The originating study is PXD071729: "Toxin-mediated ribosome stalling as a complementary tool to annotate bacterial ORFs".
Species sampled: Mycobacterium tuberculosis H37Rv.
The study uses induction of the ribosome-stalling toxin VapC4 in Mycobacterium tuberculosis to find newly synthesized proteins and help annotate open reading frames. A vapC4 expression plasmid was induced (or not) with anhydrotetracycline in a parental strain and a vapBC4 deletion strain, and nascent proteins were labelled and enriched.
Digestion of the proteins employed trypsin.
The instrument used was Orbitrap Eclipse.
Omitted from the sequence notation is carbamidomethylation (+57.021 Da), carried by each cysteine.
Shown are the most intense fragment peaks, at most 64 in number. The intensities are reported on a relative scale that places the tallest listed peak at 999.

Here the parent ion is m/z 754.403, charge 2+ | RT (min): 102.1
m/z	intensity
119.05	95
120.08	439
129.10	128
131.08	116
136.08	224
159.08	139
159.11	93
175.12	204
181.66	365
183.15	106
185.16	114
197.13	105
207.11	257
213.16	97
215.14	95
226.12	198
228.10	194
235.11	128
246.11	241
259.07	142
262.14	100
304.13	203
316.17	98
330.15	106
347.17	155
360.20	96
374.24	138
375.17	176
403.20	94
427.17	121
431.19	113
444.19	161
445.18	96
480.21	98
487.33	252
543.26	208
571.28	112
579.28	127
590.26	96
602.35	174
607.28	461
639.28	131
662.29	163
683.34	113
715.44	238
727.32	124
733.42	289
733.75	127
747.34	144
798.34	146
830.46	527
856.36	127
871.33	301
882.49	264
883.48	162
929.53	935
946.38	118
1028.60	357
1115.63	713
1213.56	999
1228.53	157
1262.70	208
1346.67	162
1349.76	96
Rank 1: SASFSVVDLDLNLK (prob. 0.99)
Modifications: none | Calculated monoisotopic mass: 1506.7930 Da | Bond coverage: 10 of 13 | Protein's organism: Mycobacterium tuberculosis | Precursor neutral mass: 1506.791 Da
Assignments:
- 120.08: F immonium
- 129.10: y1-H2O
- 131.08: a2
- 159.08: b2
- 228.10: b3-H2O
- 246.11: b3
- 374.24: y3
- 375.17: b4-H2O
- 480.21: b5
- 487.33: y4
- 579.28: b6
- 602.35: y5
- 715.44: y6
- 830.46: y7
- 929.53: y8
- 1028.60: y9
- 1115.63: y10
- 1262.70: y11